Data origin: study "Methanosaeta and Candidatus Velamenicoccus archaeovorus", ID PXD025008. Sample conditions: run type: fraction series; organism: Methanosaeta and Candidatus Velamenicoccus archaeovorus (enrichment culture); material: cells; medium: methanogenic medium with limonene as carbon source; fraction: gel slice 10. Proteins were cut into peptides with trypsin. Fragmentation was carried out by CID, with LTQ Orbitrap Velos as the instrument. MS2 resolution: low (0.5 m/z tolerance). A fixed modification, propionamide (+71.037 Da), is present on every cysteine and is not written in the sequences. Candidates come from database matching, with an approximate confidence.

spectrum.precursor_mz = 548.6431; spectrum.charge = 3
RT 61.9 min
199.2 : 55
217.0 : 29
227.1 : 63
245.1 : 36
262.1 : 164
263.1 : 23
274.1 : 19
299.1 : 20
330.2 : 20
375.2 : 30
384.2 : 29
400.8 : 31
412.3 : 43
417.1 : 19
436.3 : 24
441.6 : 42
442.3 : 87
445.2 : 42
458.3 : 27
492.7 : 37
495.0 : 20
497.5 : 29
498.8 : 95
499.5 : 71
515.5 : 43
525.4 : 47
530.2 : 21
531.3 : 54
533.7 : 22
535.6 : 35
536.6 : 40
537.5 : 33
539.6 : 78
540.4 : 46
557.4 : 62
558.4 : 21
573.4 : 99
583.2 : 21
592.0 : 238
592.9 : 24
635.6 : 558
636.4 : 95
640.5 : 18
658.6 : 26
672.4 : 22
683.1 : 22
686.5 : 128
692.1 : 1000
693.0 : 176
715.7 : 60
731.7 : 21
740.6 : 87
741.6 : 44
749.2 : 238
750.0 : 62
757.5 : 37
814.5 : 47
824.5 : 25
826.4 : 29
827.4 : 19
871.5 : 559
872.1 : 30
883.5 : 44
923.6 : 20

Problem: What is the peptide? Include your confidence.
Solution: FNISWPVKDPILSK
Match probability: 0.99

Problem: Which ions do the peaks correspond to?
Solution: b2-NH3 = 245.1, b2 = 262.1, b3 = 375.2, y7 2+ = 400.8, y4-H2O = 442.3, b4-NH3 = 445.2, y9 2+ = 498.8, y5 = 557.4, y5 isotope = 558.4, y10 2+ = 592.0, y11 2+ = 635.6, y6 = 672.4, y12 2+ = 692.1, b13-H2O 2+ or y13-NH3 2+ = 740.6, y13 2+ = 749.2

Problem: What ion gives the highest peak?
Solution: The peak at m/z 692.1 is the ion y12 2+, which here means the last 12 residues (ISWPVKDPILSK), charge 2+.

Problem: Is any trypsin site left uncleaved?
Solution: Missed sites: 1, after K8.

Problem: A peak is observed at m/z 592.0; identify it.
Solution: The peak at m/z 592.0 comes from y10 2+, that is, the last 10 residues (WPVKDPILSK), charge 2+.